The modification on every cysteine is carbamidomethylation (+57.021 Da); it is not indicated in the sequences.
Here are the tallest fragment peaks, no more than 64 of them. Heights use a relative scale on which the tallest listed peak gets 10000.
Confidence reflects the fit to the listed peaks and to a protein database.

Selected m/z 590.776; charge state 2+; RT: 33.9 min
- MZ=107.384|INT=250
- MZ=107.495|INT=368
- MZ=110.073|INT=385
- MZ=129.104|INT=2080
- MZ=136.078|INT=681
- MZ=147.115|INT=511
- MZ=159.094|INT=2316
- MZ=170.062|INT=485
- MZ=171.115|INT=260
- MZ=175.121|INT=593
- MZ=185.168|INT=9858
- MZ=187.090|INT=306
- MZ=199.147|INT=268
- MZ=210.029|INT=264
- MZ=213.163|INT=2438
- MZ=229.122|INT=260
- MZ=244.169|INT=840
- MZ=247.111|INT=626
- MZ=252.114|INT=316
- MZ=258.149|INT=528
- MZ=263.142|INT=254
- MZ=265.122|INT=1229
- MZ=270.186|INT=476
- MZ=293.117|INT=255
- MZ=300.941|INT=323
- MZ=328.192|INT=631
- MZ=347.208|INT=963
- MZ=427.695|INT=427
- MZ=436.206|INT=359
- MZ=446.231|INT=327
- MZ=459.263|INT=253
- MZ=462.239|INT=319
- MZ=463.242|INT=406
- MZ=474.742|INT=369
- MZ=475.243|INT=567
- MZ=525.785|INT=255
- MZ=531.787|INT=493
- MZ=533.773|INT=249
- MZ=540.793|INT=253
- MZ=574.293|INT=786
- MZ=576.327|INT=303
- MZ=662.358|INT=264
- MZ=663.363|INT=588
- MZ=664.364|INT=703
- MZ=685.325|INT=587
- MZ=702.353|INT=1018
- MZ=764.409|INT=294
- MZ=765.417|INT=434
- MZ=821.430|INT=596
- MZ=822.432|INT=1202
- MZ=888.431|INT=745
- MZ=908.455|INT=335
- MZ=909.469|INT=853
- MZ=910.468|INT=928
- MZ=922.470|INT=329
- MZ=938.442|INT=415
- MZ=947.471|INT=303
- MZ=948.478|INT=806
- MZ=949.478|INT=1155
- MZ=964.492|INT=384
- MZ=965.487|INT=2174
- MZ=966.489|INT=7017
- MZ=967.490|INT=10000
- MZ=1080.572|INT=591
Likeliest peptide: EYWQDNTPK
Estimated probability: 99%
Could also be: n/a
PTMs: none | Share of listed intensity explained: 19% | Backbone bonds with an ion: 6 of 8 | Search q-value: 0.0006 | Precursor neutral mass: 1179.537 Da | Order not fixed by the main ion series: E1-Y2, N6-T7
Assigned peaks:
- MZ=107.384|INT=250 n/a
- MZ=107.495|INT=368 n/a
- MZ=110.073|INT=385 n/a
- MZ=129.104|INT=2080 y1-H2O
- MZ=136.078|INT=681 Imm-Y
- MZ=147.115|INT=511 y1
- MZ=159.094|INT=2316 Imm-W
- MZ=170.062|INT=485 n/a
- MZ=171.115|INT=260 n/a
- MZ=175.121|INT=593 n/a
- MZ=185.168|INT=9858 n/a
- MZ=187.090|INT=306 n/a
- MZ=199.147|INT=268 n/a
- MZ=210.029|INT=264 n/a
- MZ=213.163|INT=2438 n/a
- MZ=229.122|INT=260 n/a
- MZ=244.169|INT=840 y2
- MZ=247.111|INT=626 n/a
- MZ=252.114|INT=316 n/a
- MZ=258.149|INT=528 n/a
- MZ=263.142|INT=254 n/a
- MZ=265.122|INT=1229 a2
- MZ=270.186|INT=476 n/a
- MZ=293.117|INT=255 b2
- MZ=300.941|INT=323 n/a
- MZ=328.192|INT=631 y3-NH3
- MZ=347.208|INT=963 n/a
- MZ=427.695|INT=427 n/a
- MZ=436.206|INT=359 y7-NH3 2+
- MZ=446.231|INT=327 n/a
- MZ=459.263|INT=253 y4
- MZ=462.239|INT=319 n/a
- MZ=463.242|INT=406 n/a
- MZ=474.742|INT=369 n/a
- MZ=475.243|INT=567 n/a
- MZ=525.785|INT=255 n/a
- MZ=531.787|INT=493 n/a
- MZ=533.773|INT=249 n/a
- MZ=540.793|INT=253 n/a
- MZ=574.293|INT=786 y5
- MZ=576.327|INT=303 n/a
- MZ=662.358|INT=264 n/a
- MZ=663.363|INT=588 n/a
- MZ=664.364|INT=703 n/a
- MZ=685.325|INT=587 y6-NH3
- MZ=702.353|INT=1018 y6
- MZ=764.409|INT=294 n/a
- MZ=765.417|INT=434 n/a
- MZ=821.430|INT=596 n/a
- MZ=822.432|INT=1202 n/a
- MZ=888.431|INT=745 y7
- MZ=908.455|INT=335 n/a
- MZ=909.469|INT=853 n/a
- MZ=910.468|INT=928 n/a
- MZ=922.470|INT=329 n/a
- MZ=938.442|INT=415 n/a
- MZ=947.471|INT=303 n/a
- MZ=948.478|INT=806 n/a
- MZ=949.478|INT=1155 n/a
- MZ=964.492|INT=384 n/a
- MZ=965.487|INT=2174 n/a
- MZ=966.489|INT=7017 n/a
- MZ=967.490|INT=10000 n/a
- MZ=1080.572|INT=591 n/a

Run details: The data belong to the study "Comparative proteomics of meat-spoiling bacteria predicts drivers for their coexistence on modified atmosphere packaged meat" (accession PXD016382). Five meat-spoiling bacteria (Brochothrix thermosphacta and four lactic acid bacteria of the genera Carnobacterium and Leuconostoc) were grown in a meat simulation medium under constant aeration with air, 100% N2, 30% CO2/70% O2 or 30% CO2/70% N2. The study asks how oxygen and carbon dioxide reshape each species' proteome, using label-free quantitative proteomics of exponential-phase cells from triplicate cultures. Conditions of this sample: material: bacterial cells; medium: meat simulation medium; time: exponential growth phase. The enzyme used for digestion was trypsin. The peptide ions were fragmented by HCD; the mass spectrometer was Q Exactive HF-X.